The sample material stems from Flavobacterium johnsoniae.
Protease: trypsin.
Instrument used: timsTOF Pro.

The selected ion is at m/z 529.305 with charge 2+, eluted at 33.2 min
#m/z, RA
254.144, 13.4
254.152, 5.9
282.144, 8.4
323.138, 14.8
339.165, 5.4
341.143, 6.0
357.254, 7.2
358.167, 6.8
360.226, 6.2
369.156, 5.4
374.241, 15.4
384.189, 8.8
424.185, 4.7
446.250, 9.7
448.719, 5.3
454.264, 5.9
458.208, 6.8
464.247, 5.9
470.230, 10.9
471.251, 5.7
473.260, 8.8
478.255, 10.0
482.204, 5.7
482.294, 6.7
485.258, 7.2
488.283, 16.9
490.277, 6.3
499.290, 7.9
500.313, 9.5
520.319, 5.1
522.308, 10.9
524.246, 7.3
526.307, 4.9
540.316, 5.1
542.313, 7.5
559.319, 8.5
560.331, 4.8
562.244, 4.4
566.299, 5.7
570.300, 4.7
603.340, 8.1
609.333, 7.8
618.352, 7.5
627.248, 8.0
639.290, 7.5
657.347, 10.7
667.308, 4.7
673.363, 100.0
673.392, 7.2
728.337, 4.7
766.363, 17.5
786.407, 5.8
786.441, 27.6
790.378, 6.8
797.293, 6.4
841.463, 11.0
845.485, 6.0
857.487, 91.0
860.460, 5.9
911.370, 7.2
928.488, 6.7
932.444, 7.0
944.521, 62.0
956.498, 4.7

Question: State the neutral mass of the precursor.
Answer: The calculation (m/z − 1.00728) × 2 returns 1056.595 Da.

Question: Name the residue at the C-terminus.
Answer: Lysine, i.e. K.

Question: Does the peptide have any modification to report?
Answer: None.

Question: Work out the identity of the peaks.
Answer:
254.15	b3-H2O
374.24	y4
464.25	y10-NH3++
471.25	y5-NH3
488.28	y5
499.29	b5
559.32	y6
673.36	y7
786.44	y8
857.49	y9
944.52	y10

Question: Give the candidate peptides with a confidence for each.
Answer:
1. ISAINANGLGK - almost certain

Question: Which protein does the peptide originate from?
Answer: Restriction modification system DNA specificity domain protein (Fjoh_4394, A5FBL2), residues 345 to 355.

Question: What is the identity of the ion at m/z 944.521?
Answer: What appears at m/z 944.521 is y10, namely the last 10 residues (SAINANGLGK), charge 1+.

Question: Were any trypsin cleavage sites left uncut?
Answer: Zero missed sites.